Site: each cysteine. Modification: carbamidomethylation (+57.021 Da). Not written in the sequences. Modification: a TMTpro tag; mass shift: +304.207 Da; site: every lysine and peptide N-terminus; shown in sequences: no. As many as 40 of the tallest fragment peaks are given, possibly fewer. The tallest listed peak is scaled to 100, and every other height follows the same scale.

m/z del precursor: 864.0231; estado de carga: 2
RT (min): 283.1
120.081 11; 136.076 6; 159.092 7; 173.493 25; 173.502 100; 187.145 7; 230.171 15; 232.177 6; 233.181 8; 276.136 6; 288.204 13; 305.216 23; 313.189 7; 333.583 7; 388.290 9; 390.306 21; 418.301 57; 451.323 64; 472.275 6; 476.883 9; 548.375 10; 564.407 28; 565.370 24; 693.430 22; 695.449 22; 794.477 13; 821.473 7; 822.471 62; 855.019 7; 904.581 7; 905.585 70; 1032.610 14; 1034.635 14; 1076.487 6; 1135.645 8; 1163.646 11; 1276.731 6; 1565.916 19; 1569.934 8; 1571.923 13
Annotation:
y1 +K 451.323
y2 +L 564.407
y3 +M 695.449
y5 +PL 905.585
y6 +E 1034.635
b1 +L 418.301
b2 +F 565.370
b3 +Q 693.430
b4 +E 822.471
b6 +PL 1032.610
b7 +M 1163.646
b8 +L 1276.731
a1 390.306
a4 794.477
prec-H2O 2+ 855.019
int. FQ 276.136
imm F 120.081
whole tag 305.216
Top candidate: LFQEPLMLK
Match confidence: almost certain
Monoisotopic mass: 1726.0348 Da | Explained intensity: 61% | Protein: Procathepsin L (Ctsl, P06797) | Protein positions: 105-113 | Precursor neutral mass: 1726.032 Da | Order taken from the database: P5-L6

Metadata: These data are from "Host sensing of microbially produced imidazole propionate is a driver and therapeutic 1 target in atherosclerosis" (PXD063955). Organism(s): Mus musculus. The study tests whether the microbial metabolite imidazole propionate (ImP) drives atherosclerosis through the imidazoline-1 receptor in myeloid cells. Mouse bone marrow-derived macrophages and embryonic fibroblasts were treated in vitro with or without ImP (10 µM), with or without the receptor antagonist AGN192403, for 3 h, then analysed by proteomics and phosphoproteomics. Cleavage enzyme: trypsin. MS2 spectra: HCD, acquired on Orbitrap Fusion.